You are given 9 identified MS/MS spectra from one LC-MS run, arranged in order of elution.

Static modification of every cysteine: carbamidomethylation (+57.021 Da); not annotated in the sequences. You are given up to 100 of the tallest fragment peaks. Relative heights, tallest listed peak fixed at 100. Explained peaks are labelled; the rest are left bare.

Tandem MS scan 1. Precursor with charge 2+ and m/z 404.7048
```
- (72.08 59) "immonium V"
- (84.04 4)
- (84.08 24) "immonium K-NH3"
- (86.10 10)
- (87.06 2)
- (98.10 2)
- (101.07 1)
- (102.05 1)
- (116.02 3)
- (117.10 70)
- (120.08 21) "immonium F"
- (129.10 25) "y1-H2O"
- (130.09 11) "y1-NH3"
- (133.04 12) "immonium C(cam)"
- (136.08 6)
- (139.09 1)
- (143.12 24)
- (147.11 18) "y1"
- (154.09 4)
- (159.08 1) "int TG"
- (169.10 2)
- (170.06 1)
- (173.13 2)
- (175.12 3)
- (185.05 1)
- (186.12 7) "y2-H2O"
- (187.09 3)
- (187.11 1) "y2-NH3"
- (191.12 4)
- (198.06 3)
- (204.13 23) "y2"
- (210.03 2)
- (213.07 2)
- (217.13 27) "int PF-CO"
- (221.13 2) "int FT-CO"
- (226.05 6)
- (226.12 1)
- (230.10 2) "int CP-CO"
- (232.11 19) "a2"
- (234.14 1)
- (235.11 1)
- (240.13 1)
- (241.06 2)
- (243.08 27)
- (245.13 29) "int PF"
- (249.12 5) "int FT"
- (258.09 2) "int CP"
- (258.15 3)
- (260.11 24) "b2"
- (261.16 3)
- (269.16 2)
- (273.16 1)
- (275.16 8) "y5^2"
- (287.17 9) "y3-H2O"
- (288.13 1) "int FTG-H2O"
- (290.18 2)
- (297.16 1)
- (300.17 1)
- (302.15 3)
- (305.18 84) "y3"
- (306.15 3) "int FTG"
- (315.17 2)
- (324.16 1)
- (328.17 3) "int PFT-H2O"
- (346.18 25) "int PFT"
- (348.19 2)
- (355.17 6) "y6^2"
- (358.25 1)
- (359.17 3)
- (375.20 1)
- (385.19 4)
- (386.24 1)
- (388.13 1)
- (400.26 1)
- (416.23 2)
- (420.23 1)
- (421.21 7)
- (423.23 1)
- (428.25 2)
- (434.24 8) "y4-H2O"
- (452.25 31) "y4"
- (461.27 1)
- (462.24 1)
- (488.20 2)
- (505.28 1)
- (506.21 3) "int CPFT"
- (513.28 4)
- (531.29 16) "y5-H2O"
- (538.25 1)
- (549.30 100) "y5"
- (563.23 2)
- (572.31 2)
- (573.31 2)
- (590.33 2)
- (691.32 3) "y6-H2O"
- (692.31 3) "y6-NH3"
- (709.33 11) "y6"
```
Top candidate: VCPFTGK (very strong, 99%)
Chemical formula: C36H57N9O10S
Precursor mass error: +0.2 ppm
Explained intensity: 71%
Species: Pisum sativum
Observed mass: 807.395 Da
Stretches of unproven order: none

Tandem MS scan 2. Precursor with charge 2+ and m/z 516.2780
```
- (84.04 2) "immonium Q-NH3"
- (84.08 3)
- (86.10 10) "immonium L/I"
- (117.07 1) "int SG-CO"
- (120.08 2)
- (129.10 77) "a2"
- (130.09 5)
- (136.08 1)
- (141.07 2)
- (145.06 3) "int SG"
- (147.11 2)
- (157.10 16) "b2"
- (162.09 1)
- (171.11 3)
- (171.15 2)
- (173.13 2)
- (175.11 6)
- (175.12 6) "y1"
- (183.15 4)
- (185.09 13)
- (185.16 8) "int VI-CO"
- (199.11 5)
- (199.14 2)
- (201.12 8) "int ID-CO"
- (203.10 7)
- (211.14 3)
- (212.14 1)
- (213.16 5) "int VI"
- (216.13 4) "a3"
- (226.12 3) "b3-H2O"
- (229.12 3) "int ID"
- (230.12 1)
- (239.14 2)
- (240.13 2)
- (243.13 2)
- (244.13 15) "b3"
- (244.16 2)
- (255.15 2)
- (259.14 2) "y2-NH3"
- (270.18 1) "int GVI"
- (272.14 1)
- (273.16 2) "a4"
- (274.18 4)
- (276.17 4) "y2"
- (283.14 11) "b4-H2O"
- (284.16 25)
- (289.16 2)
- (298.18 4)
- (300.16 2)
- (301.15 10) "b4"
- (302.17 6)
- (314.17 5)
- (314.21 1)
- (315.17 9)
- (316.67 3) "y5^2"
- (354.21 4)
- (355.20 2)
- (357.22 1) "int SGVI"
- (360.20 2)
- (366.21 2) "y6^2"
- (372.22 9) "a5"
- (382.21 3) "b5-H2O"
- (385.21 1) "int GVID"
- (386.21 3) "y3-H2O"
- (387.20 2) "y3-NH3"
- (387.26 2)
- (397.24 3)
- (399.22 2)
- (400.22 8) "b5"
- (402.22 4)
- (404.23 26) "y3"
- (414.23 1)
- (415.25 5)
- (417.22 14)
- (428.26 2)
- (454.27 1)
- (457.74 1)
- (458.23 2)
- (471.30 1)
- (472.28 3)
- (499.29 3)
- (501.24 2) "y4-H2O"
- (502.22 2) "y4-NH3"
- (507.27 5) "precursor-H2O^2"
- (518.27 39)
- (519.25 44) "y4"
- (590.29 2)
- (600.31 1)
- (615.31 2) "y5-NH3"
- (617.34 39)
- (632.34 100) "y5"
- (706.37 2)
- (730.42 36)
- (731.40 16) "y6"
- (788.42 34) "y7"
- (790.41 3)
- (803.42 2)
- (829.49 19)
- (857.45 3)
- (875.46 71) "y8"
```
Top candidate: GVSGVIDQTR (very strong, 99%)
Chemical formula: C42H74N14O16
Precursor mass error: +0.7 ppm
Explained intensity: 61%
Species: Pisum sativum
Observed mass: 1030.541 Da
Stretches of unproven order: G1-V2
Probably mixed in: TTVLVTGAGGR (2+, m/z 516.30): b2 203.10; y3 289.16; b3 302.17; y4 360.20; b4 415.25; y5 417.22; y6 518.27; y7 617.34; y8 730.42; y9 829.49

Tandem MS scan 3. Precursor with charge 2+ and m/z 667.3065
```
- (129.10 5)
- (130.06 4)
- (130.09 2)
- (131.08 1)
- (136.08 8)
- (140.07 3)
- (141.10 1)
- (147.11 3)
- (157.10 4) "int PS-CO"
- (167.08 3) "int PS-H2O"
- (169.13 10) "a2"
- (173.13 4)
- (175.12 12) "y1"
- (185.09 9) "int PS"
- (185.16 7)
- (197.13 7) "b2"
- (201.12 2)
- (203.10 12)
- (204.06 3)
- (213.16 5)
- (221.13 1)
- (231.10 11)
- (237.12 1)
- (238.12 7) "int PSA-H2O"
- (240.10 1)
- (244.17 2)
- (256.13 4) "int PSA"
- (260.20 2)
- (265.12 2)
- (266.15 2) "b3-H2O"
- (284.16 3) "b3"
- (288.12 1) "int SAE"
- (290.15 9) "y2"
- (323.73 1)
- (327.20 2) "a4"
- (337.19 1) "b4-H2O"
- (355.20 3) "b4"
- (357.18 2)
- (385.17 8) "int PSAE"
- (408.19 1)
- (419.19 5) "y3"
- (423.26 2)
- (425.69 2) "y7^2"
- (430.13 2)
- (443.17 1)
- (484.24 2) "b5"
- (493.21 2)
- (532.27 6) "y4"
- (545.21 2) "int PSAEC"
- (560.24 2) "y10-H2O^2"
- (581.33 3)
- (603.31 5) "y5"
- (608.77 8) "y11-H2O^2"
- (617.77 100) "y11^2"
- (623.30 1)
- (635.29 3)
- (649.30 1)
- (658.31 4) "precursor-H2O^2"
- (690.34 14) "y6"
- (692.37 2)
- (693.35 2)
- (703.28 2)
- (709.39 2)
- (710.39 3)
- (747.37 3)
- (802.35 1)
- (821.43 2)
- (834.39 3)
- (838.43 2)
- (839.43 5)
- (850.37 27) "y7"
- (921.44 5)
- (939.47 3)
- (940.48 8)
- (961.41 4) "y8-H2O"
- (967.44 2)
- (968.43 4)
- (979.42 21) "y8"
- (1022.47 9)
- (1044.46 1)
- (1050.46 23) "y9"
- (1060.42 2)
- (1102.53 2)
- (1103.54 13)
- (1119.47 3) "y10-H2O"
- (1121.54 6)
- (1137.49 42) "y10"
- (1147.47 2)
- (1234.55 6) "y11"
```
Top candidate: VPSAECSALEDR (very strong, 99%)
Chemical formula: C53H88N16O22S
Precursor mass error: +0.4 ppm
Explained intensity: 66%
Species: Pisum sativum
Observed mass: 1332.598 Da
Stretches of unproven order: none

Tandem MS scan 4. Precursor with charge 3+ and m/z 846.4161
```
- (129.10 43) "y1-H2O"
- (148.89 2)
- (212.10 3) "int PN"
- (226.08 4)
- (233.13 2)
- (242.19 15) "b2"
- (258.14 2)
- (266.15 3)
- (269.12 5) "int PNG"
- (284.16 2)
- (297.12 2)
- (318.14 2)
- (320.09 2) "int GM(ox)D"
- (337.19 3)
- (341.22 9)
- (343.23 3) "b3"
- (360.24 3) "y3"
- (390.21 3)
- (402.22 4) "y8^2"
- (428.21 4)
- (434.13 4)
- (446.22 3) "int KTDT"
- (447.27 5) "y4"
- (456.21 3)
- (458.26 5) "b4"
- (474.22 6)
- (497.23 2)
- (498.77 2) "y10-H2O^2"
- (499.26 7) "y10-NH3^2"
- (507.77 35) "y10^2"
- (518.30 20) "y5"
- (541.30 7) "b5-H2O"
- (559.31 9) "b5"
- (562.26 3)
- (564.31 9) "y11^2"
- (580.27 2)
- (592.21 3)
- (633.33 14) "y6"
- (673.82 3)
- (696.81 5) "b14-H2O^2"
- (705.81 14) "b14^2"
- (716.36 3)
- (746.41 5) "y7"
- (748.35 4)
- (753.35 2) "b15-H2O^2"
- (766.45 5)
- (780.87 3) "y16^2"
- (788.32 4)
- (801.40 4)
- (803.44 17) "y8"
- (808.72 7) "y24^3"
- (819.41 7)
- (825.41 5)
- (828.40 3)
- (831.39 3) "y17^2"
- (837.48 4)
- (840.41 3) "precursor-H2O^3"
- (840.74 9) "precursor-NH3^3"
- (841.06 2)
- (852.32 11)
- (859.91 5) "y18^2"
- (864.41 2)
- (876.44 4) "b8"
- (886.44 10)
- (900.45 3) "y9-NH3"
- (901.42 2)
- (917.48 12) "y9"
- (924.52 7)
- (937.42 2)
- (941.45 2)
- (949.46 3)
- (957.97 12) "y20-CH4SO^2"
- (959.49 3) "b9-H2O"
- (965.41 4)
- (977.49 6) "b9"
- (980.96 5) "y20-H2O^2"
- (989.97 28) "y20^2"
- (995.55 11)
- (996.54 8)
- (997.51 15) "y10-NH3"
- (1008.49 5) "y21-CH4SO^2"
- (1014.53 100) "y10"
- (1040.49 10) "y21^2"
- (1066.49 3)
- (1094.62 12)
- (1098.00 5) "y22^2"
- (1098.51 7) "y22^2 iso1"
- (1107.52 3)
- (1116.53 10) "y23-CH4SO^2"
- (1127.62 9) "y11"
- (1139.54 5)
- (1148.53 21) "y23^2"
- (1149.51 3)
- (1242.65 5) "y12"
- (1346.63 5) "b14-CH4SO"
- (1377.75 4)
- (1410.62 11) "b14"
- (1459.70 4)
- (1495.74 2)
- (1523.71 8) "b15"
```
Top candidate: IKTDTPYGTGGGM(ox)DLPNGLDASGRK (very strong, 99%)
Chemical formula: C106H173N31O39S
Precursor mass error: +1.5 ppm
Explained intensity: 73%
Species: Pisum sativum
Observed mass: 2536.226 Da
Stretches of unproven order: P6-Y7, G10-M13, G23-K25

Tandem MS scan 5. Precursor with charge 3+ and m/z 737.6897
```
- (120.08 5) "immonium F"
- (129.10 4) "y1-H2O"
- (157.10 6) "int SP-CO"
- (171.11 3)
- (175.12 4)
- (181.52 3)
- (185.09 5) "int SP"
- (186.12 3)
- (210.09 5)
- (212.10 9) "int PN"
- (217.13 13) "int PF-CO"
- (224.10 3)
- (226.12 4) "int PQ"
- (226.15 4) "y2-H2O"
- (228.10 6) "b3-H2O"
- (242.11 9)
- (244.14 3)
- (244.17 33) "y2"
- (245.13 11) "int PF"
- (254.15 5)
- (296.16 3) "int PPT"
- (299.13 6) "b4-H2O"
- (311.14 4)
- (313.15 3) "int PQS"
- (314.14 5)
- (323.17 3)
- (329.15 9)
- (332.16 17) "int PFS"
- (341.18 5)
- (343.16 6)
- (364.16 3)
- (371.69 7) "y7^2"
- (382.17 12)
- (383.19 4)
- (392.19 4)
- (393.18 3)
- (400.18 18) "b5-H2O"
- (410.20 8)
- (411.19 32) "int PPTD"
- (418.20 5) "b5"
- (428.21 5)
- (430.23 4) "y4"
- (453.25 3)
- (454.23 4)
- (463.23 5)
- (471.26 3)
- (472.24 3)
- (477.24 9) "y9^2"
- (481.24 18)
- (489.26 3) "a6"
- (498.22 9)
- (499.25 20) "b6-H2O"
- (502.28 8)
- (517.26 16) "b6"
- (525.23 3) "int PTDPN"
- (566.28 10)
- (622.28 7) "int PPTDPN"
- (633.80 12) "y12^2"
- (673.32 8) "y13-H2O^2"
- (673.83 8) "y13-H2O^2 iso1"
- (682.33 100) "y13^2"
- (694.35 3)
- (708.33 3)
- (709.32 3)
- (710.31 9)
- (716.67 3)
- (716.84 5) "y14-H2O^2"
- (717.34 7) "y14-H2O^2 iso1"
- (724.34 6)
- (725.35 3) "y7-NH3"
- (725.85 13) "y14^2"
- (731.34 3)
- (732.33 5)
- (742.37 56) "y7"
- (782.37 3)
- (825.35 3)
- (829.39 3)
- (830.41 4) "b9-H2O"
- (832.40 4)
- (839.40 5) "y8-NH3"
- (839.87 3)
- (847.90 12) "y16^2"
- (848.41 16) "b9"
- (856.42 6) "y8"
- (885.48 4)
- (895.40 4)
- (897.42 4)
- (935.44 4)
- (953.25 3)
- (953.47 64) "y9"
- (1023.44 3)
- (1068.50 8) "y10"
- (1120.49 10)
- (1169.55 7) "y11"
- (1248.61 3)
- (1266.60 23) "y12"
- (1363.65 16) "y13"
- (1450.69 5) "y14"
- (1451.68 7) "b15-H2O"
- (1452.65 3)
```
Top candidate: ASSATVPFSPPTDPNPQSGEPK (very strong, 99%)
Chemical formula: C96H147N25O35
Precursor mass error: -0.8 ppm
Explained intensity: 71%
Species: Pisum sativum
Observed mass: 2210.047 Da
Stretches of unproven order: A1-T5, P7-F8, P16-S18, G19-E20, P21-K22

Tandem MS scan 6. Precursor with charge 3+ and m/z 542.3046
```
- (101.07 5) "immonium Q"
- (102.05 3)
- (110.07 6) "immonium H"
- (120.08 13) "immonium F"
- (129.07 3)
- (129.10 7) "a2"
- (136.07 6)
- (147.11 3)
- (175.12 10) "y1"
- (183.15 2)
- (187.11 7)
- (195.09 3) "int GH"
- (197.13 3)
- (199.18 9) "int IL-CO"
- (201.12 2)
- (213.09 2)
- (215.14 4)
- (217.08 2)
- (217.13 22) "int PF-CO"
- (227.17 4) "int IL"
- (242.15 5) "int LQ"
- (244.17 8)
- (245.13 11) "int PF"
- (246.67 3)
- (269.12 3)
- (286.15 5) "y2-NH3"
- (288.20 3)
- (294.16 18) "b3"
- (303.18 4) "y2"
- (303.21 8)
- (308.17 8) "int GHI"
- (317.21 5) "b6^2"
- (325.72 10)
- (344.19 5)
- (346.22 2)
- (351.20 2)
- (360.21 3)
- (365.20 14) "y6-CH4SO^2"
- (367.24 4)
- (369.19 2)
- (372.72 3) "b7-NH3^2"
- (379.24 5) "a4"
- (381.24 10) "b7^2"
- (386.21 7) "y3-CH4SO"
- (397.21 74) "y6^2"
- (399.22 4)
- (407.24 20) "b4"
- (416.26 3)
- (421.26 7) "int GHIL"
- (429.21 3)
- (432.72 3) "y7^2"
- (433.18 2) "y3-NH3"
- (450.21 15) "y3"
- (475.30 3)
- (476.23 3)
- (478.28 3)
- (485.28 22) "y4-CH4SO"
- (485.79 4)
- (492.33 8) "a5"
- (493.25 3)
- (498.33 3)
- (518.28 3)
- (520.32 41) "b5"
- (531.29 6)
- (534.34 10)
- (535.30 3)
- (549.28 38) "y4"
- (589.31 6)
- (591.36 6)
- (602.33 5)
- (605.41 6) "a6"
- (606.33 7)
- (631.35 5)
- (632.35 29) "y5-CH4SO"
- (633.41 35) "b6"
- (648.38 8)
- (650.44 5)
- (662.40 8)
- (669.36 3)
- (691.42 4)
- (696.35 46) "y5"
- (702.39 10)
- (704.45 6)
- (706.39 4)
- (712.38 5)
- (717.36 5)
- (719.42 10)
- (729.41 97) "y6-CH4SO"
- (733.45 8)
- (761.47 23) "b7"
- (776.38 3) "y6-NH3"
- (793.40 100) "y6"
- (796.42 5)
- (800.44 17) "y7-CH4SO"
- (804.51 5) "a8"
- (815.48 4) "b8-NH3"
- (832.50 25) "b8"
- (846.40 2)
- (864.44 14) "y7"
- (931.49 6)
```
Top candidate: VGHILLQAPFVM(ox)QR (very strong, 99%)
Chemical formula: C74H121N21O18S
Precursor mass error: +0.0 ppm
Explained intensity: 76%
Observed mass: 1623.892 Da
Stretches of unproven order: V1-H3

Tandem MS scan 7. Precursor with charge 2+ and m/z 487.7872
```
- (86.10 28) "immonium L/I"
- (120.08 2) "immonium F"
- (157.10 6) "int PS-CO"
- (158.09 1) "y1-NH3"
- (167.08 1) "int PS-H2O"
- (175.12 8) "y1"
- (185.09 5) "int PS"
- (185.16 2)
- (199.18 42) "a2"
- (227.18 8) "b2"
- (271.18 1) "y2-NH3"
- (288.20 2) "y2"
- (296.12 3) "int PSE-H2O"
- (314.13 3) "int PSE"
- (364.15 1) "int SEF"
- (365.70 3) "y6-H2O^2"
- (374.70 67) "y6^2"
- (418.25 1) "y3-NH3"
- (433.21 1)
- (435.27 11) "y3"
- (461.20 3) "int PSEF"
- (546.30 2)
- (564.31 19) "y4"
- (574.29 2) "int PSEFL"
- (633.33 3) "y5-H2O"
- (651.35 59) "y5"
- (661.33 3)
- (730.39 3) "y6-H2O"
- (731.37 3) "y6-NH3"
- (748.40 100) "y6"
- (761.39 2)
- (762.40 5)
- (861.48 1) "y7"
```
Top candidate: LLPSEFLR (very strong, 99%)
Chemical formula: C46H75N11O12
Precursor mass error: +0.2 ppm
Explained intensity: 96%
Species: Pisum sativum
Observed mass: 973.560 Da
Stretches of unproven order: none

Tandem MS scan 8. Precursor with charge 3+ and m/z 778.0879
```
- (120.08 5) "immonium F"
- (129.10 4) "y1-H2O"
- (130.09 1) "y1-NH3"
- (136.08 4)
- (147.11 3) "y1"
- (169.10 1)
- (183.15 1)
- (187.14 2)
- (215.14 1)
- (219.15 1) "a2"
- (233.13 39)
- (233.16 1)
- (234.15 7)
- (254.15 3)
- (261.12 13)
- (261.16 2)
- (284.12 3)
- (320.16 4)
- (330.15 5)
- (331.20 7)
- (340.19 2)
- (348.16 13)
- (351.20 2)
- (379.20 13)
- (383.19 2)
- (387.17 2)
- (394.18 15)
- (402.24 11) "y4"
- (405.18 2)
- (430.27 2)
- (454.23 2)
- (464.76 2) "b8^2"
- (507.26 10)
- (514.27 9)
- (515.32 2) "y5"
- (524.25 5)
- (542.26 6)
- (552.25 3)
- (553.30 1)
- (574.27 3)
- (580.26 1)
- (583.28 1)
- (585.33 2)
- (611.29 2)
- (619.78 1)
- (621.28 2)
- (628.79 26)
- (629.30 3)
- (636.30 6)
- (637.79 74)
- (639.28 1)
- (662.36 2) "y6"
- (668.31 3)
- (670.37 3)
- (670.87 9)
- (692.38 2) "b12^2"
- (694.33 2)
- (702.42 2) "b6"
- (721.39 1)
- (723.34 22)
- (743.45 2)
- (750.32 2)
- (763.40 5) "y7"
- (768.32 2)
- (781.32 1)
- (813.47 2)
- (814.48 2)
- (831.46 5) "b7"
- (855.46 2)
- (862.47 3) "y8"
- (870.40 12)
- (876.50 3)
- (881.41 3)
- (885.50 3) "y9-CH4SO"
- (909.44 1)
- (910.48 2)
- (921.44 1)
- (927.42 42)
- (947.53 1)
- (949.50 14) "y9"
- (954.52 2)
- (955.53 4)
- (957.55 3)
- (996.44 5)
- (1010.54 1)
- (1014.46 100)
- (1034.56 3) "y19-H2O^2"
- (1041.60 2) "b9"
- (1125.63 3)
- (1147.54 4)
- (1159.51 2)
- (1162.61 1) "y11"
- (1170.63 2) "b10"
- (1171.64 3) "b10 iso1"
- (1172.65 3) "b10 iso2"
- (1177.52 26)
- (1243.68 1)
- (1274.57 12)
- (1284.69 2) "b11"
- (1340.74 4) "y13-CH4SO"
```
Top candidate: VFKDVIEPLENVSVTM(ox)IPTGK (strong, 90%)
Chemical formula: C105H174N24O33S
Precursor mass error: +1.0 ppm
Explained intensity: 13%
Species: Pisum sativum
Observed mass: 2331.242 Da
Stretches of unproven order: V1-I6, P18-G20

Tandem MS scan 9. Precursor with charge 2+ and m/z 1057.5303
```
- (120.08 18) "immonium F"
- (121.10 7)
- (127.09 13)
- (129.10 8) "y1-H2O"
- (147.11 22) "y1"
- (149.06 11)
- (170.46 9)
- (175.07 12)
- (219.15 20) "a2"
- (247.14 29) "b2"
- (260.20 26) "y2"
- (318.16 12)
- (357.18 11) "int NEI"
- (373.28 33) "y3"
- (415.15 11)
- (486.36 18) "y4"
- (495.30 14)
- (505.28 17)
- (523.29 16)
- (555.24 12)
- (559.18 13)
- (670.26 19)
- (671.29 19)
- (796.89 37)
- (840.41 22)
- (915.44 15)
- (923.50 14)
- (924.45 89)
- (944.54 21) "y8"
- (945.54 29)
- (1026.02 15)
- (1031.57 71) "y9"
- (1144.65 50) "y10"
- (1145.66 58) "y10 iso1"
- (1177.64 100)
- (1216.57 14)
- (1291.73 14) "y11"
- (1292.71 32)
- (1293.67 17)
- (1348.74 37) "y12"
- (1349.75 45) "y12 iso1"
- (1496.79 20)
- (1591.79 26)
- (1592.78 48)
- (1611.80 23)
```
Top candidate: VFEQDM(ox)GFLSSQNEILLK (very strong, 99%)
Chemical formula: C94H148N22O31S
Precursor mass error: +2.8 ppm
Explained intensity: 41%
Observed mass: 2113.046 Da
Stretches of unproven order: V1-F2, E3-M6, S11-E14

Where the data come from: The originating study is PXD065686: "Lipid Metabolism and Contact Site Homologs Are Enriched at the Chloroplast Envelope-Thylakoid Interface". The sample under study is from Lathyrus oleraceus. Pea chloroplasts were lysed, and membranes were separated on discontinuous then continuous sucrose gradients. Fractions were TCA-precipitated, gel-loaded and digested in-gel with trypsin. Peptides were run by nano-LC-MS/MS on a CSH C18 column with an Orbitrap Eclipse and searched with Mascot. Sample conditions: material: chloroplast membrane fraction; extract: sucrose gradient membrane fraction, in-gel tryptic digest. The protease used was trypsin. The measurements were made on Orbitrap Eclipse.